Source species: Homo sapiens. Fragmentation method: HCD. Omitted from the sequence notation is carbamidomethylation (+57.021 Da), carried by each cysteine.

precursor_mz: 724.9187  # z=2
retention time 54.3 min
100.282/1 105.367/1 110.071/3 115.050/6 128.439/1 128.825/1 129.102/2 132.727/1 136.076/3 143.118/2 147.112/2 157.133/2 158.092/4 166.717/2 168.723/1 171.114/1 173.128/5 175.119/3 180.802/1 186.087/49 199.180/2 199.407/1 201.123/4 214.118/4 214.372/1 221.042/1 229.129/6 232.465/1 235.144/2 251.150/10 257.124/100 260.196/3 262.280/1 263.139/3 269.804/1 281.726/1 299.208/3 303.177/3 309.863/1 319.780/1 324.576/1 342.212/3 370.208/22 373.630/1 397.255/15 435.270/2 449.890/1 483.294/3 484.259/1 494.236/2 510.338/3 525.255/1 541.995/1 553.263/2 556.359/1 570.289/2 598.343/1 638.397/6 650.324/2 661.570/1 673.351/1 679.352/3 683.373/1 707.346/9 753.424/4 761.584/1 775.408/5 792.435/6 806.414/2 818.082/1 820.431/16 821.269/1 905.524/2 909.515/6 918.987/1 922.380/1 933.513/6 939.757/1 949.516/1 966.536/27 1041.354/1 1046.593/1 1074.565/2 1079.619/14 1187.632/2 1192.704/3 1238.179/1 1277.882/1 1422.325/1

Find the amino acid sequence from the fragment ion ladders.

The 2+ precursor ion, m/z 724.9187, has neutral mass 1447.823 Da.

Here is the y series, read from the C-terminus and starting from water plus a proton (19.018):
y1 147.112: +128.094 = K
y2 260.196: +113.084 = L/I
y3 397.255: +137.059 = H
y4 510.338: +113.083 = L/I
y5 638.397: +128.059 = Q
y6 753.424: +115.027 = D
y ion 909.515: +156.091 = maybe R, or G + V; order not shown
y ion 966.536: +57.021 = G
y ion 1079.619: +113.083 = L/I
y ion 1192.704: +113.085 = L/I
Step from the final y ion to the whole peptide (MH+): 256.13 = maybe Q + Q

b ladder from the N-terminus, baseline proton = 1.007:
b ion 115.050: +114.043 = maybe N, or G + G
b ion 186.087: +71.037 = A
b ion 257.124: +71.037 = A
b ion 370.208: +113.084 = L/I
b ion 483.294: +113.086 = L/I

That gives [114.043 Da]AALLG[156.091 Da]DQLHLK; these steps do not settle the rest. L is written for L/I.

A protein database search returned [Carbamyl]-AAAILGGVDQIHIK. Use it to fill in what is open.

Gap 114.043 -> [Carbamyl]-A (114.043)
Gap 156.091 -> GV (156.090)
Calculated mass 1447.815 Da; observed 1447.823 Da.

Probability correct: 99%
Annotation: immonium H = 110.07; b1 = 115.05; y1-H2O = 129.10; int(LG-CO) = 143.12; y1 = 147.11; a2 = 158.09; int(LG) = 171.11; b2 = 186.09; int(GGV) = 214.12; a3 = 229.13; int(IH) = 251.15; b3 = 257.12; y2 = 260.20; a4 = 342.21; b4 = 370.21; y3 = 397.26; b5 = 483.29; int(DQIH) = 494.24; y4 = 510.34; y5 = 638.40; y6 = 753.42; y8 = 909.52; y9-NH3 = 949.52; y9 = 966.54; y10 = 1079.62; y11 = 1192.70